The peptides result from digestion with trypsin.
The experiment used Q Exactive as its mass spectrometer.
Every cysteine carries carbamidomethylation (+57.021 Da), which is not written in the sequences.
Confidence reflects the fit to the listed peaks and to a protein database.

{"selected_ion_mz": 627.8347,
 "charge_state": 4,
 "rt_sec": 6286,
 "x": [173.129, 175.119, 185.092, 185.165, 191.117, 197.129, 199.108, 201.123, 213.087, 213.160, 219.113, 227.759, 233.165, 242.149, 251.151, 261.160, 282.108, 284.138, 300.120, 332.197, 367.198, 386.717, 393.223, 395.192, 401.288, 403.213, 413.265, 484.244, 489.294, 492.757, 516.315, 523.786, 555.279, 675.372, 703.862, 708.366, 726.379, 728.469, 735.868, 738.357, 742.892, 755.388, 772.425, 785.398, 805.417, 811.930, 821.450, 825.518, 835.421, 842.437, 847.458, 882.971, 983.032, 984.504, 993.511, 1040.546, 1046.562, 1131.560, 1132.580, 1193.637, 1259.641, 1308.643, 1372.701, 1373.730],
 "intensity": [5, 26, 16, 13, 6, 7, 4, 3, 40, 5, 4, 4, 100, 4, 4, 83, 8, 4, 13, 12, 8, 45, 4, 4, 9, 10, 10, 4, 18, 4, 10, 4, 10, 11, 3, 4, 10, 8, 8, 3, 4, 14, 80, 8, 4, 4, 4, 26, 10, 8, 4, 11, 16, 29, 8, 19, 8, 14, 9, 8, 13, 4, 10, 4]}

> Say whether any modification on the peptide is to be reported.
No.

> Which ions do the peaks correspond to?
175.119 [y1 +R], 489.294 [y3 +WK], 675.372 [y4 +W], 772.425 [y5 +P], 386.717 [y5^2+], 984.504 [y7 +PD], 492.757 [y7^2+], 1259.641 [y9 +QF], 755.388 [y11^2+ +HL], 811.930 [y12^2+ +I], 847.458 [y13^2+ +A], 882.971 [y14^2+ +A], 983.032 [y16^2+ +SL], 1040.546 [y17^2+ +D], 726.379 [y18^3+ +P], 261.160 [b2 +IF], 332.197 [b3 +A], 484.244 [y7-NH3^2+], 233.165 [a2], 173.129 [internal SL-CO], 185.092 [internal PD-CO], 191.117 [internal FA-CO], 201.123 [internal SL], 213.087 [internal PD], 219.113 [internal FA], 242.149 [internal LQ], 251.151 [internal IH], 282.108 [internal PDS-H2O], 284.138 [internal PW], 300.120 [internal PDS], 393.223 [internal AAIH], 555.279 [internal PDSLAA]

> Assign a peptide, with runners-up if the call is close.
IFAPDSLAAIHLQFPDPWWKR (near certain)
Likely also present: TPSFIMGVTGHRGEVLPVLDLLR (4+, m/z 627.60): 199.108 [b2], 401.288 [y3], 516.315 [y4], 728.469 [y6], 825.518 [y7]